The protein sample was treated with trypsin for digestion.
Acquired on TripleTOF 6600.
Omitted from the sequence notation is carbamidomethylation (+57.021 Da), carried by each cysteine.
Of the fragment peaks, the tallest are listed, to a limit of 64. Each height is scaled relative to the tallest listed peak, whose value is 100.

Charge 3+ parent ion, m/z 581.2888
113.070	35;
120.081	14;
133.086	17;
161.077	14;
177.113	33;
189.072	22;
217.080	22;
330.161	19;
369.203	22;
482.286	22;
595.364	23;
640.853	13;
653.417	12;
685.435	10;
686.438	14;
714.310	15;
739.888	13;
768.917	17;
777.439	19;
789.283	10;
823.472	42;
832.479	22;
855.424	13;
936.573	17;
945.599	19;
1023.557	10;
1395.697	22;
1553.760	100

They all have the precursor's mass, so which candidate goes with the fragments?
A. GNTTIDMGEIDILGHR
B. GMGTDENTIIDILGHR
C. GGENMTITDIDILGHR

(B)

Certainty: 99%
Peak assignments: a2 161.077 | b2 189.072 | y3 369.203 | y4 482.286 | y5 595.364 | y11++ 640.853 | y13-H2O++ 739.888 | b8-NH3 789.283 | y7 823.472 | y8 936.573 | y12 1395.697